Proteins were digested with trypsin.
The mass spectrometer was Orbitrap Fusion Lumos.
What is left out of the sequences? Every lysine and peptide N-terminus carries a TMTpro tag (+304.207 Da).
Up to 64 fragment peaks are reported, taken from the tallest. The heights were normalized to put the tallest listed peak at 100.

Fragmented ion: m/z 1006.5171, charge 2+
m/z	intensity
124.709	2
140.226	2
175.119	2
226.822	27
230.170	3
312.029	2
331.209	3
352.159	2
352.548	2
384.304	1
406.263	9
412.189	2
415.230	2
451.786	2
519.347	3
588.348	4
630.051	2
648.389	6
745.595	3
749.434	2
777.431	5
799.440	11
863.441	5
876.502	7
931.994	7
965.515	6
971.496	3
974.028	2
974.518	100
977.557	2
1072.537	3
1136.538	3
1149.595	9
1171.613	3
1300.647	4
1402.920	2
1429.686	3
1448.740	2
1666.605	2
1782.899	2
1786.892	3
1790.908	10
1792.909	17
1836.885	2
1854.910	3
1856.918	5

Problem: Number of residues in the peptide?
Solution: Residue count: 16.

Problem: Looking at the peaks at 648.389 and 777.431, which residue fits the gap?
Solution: They sit 129.042 apart, and that matches glutamate (E) (residue mass 129.043).

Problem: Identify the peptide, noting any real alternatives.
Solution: TLEEVTGDQM(ox)GVTGVR
Certainty: 0.99

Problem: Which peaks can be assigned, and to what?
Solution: 175.119 (y1), 331.209 (y3), 406.263 (b1), 415.230 (y4-NH3), 519.347 (b2), 588.348 (y6), 648.389 (b3), 749.434 (a4), 777.431 (b4), 799.440 (y8-CH4SO), 863.441 (y8), 876.502 (b5), 971.496 (y10-CH4SO), 974.518 (parent-CH4SO++), 977.557 (b6), 1072.537 (y11-CH4SO), 1136.538 (y11), 1149.595 (b8), 1171.613 (y12-CH4SO), 1300.647 (y13-CH4SO), 1429.686 (y14-CH4SO)

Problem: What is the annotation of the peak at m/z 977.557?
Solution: That's b6 at m/z 977.557, in other words the first 6 residues (TLEEVT), charge 1+.

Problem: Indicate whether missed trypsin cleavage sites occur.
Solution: It has none.

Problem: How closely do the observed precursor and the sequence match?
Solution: By calculation the m/z is 1006.5181, which means an error of -1.0 ppm.